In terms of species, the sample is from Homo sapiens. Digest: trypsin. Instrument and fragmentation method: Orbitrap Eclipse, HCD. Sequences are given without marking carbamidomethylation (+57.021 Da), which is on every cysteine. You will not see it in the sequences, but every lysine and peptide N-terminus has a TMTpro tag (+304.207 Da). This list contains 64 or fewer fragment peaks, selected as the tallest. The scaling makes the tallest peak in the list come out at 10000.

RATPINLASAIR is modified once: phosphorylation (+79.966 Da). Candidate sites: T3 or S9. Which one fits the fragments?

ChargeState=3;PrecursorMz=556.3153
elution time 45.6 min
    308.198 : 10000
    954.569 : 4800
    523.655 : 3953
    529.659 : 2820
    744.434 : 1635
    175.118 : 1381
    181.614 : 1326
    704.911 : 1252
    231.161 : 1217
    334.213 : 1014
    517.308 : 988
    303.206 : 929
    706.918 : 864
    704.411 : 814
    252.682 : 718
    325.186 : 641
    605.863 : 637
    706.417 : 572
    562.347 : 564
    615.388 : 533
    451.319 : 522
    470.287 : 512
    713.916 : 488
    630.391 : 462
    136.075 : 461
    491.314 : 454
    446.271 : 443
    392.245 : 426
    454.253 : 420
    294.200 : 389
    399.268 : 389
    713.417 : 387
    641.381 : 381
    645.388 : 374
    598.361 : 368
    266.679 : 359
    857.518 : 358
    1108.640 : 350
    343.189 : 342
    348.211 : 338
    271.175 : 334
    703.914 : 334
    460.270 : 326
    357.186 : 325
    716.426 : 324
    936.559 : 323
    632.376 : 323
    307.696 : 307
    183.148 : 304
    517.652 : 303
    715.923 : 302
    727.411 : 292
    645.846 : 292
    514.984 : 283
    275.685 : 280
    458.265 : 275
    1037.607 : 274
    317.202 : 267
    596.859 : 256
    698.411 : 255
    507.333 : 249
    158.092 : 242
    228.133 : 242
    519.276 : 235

T3 is the site: RAT[+79.9663]PINLASAIR. Ion(s) y5 at 517.308, y7 at 744.434 and y9 at 954.569: match for T3, no match for S9.

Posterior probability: 0.99
Fragment annotation: 158.092 y1-NH3, 175.118 y1, 228.133 internal IN, 231.161 b1 2+, 266.679 b2 2+, 271.175 y2-NH3, 308.198 b3-H3PO4 2+, 325.186 internal PIN, 357.186 b3 2+, 446.271 y4, 470.287 b6-H3PO4 2+, 517.308 y5, 519.276 b6 2+, 523.655 p-H3PO4 3+, 562.347 b8-H3PO4 2+, 605.863 b9-H3PO4 2+, 615.388 b3-H3PO4, 630.391 y6, 641.381 b10-H3PO4 2+, 645.846 b9-H2O 2+, 727.411 y7-NH3, 744.434 y7, 857.518 y8, 936.559 y9-H2O, 954.569 y9, 1037.607 y10-H3PO4, 1108.640 y11-H3PO4